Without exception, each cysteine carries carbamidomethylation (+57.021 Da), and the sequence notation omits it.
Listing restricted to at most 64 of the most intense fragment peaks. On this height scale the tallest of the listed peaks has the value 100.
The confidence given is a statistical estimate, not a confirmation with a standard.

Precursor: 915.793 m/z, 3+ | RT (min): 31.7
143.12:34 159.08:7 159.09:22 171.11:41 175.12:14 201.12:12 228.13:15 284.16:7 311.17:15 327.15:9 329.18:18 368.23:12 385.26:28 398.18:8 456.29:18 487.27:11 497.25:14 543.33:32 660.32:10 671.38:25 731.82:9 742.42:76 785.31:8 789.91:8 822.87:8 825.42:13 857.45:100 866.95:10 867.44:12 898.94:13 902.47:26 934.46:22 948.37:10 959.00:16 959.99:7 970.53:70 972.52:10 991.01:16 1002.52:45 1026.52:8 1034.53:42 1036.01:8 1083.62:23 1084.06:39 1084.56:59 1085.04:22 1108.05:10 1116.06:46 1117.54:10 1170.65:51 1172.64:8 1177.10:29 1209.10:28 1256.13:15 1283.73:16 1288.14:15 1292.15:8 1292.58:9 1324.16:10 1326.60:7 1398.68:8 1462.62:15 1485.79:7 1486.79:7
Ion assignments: 175.12 -> y1 +R; 385.26 -> y3 +PL; 456.29 -> y4 +A; 543.33 -> y5 +S; 671.38 -> y6 +Q; 742.42 -> y7 +A; 857.45 -> y8 +D; 970.53 -> y9 +L; 1083.62 -> y10 +L; 1170.65 -> y11 +S; 1283.73 -> y12 +I; 789.91 -> y15^2 +ASD[Cation:Na]; 825.42 -> y16^2 +A; 898.94 -> y17^2 +M[Oxidation]; 934.46 -> y18^2 +A; 991.01 -> y19^2 +L; 1034.53 -> y20^2 +S; 1116.06 -> y21^2 +Y; 1209.10 -> y22^2 +W; 1288.14 -> y24^2 +GT; 171.11 -> b2 +VA; 228.13 -> b3 +G; 329.18 -> b4 +T; 1462.62 -> b14; 368.23 -> y3-NH3; 866.95 -> y17-CH4SO^2; 902.47 -> y18-CH4SO^2; 959.00 -> y19-CH4SO^2; 1002.52 -> y20-CH4SO^2; 1177.10 -> y22-CH4SO^2; 1256.13 -> y24-CH4SO^2; 311.17 -> b4-H2O; 497.25 -> b5-H2O; 660.32 -> b6-H2O; 143.12 -> a2; 159.08 -> int(GT); 201.12 -> int(SL); 159.09 -> Imm-W; 867.44 -> y17-CH4SO^2+i
What it could be: {"VAGTWYSLAM[Oxidation]AASDISLLDAQSAPLR + a sodium ion in place of a proton (+21.982 Da) (site open)": "90%"}
Observed mass: 2744.357 Da

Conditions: Organism: Homo sapiens. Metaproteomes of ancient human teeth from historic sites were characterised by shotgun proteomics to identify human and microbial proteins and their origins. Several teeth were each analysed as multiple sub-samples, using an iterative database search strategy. Sample details: material: ancient tooth. The proteins had been digested by trypsin. Acquisition was done on Orbitrap Exploris 480.